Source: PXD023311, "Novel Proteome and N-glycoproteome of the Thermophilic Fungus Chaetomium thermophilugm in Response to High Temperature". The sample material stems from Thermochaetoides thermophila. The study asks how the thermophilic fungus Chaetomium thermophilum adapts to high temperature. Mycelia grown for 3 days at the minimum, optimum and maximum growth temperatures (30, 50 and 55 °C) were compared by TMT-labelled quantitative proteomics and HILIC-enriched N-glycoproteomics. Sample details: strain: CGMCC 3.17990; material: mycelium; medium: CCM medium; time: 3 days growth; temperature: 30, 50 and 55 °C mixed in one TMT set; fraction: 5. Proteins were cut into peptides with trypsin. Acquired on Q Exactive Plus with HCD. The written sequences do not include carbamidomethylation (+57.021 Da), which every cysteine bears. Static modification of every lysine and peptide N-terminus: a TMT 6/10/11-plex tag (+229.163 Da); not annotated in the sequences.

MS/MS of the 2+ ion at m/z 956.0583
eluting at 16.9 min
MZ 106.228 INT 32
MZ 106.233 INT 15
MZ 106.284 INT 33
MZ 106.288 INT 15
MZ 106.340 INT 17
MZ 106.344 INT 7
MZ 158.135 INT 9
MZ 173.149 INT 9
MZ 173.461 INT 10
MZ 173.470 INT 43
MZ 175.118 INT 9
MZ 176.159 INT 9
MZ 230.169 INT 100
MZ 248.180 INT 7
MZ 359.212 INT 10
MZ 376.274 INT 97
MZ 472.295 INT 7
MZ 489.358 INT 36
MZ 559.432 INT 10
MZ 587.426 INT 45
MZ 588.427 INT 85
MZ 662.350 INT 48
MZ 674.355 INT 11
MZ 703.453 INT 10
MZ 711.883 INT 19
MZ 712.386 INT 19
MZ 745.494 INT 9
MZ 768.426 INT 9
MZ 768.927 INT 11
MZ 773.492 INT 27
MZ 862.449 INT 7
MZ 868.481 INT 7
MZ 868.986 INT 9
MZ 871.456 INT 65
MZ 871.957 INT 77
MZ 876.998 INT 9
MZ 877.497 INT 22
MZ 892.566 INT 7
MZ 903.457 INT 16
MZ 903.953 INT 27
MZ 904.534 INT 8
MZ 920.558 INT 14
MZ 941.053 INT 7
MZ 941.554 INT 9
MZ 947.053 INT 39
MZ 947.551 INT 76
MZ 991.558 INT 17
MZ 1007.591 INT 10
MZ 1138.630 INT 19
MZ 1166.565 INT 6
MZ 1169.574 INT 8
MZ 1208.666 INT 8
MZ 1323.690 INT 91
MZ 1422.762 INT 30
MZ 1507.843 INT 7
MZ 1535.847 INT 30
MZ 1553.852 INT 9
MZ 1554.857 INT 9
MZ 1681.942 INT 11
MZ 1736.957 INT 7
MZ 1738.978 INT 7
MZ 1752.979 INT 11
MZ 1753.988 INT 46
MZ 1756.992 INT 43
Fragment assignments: 230.169 = whole tag | 376.274 = y_1 | 489.358 = y_2 | 559.432 = a_1 | 587.426 = b_1 | 588.427 = y_3 | 662.350 = b_8^2 | 703.453 = y_4 | 711.883 = b_9^2 | 712.386 = b_9^2 M+1 | 745.494 = a_3 | 768.426 = b_10^2 | 768.927 = b_10^2 M+1 | 773.492 = b_3 | 892.566 = a_4 | 904.534 = y_6 | 920.558 = b_4 | 947.053 = parent-H2O^2 | 947.551 = parent-NH3^2 | 991.558 = y_7 | 1007.591 = b_5 | 1138.630 = y_8 | 1208.666 = b_7 | 1323.690 = b_8 | 1422.762 = b_9 | 1507.843 = a_10 | 1535.847 = b_10
Interpretation: KGEFSSNDVIK (prob. 99%)
Mods: only the fixed ones
Monoisotopic mass: 1910.1082 Da
Precursor error: -3.2 ppm